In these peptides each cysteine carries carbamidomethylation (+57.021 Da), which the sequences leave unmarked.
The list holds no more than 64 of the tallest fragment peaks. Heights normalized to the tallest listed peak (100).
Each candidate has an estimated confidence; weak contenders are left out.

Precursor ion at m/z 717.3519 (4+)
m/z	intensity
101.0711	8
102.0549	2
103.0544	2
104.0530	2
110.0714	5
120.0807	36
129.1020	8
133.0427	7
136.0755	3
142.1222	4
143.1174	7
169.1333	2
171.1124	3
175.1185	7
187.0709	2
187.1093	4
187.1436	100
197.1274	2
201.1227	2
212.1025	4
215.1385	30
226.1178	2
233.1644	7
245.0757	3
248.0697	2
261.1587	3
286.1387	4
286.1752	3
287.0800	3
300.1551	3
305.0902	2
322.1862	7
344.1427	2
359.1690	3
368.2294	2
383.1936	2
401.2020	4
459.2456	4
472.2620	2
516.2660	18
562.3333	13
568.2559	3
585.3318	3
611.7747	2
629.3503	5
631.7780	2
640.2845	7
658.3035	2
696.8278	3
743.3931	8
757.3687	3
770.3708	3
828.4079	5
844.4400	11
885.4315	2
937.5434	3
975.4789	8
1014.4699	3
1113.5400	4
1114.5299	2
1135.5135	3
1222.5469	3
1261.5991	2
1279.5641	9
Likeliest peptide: TLADVAGDKIDEVFIGSCMTNIGHFR
Posterior probability: 99%
Modifications: only the fixed ones
Calculated mass: 2865.3789 Da
Explained intensity: 79%
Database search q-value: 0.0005
Order not shown by the fragments: T1-L2, V5-F14
Assigned peaks: [(102.0549, "E immonium"), (104.0530, "M immonium"), (110.0714, "H immonium"), (120.0807, "F immonium"), (133.0427, "C(cam) immonium"), (143.1174, "int VA-28"), (171.1124, "int VA"), (175.1185, "y1"), (187.0709, "int AD"), (187.1436, "a2"), (197.1274, "b2-18"), (215.1385, "b2"), (233.1644, "int FI-28"), (245.0757, "int DE"), (248.0697, "int SC"), (261.1587, "int FI"), (286.1387, "int ADV"), (286.1752, "b3"), (287.0800, "int GSC-18"), (300.1551, "int LAD"), (305.0902, "int GSC"), (322.1862, "y2"), (344.1427, "int DEV"), (383.1936, "b4-18"), (401.2020, "b4"), (459.2456, "y3"), (516.2660, "y4"), (568.2559, "y9^2+"), (611.7747, "y10^2+"), (629.3503, "y5"), (631.7780, "y11-17^2+"), (640.2845, "y11^2+"), (696.8278, "y12^2+"), (743.3931, "y6"), (844.4400, "y7"), (975.4789, "y8"), (1135.5135, "y9"), (1222.5469, "y10"), (1279.5641, "y11")]

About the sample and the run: Enzyme: trypsin. Run on Q Exactive, fragmented with HCD.